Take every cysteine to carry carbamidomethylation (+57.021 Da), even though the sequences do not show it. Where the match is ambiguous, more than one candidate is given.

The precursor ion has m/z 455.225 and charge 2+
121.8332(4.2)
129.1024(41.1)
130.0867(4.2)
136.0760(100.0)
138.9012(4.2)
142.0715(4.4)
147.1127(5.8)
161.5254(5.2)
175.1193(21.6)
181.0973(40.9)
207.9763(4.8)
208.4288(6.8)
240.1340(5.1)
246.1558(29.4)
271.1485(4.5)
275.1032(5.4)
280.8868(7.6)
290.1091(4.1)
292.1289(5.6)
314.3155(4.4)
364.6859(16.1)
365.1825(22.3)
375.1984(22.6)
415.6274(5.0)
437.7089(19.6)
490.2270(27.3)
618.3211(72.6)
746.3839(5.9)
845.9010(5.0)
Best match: YQKDEAR (secure, 99%)
Modifications: none | Calculated monoisotopic mass: 908.4352 Da | Intensity explained: 65% | Bond coverage: 6 of 6 | Precursor neutral mass: 908.435 Da | Residues whose order the peaks leave open: none
Marked peaks:
mz,ion
136.0760,Y immonium
618.3211,y5
246.1558,y2
490.2270,y4
375.1984,y3
365.1825,y6-NH3²⁺
175.1193,y1
364.6859,y6-H2O²⁺
746.3839,y6
292.1289,b2
275.1032,b2-NH3

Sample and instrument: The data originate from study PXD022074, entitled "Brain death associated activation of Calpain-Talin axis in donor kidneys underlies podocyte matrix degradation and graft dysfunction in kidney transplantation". The material is from Homo sapiens. Recorded for this sample: run type: fraction series; material: kidney cortex biopsy, pooled; fraction: gel slice 15. Digestion: trypsin. The instrument was Q Exactive HF.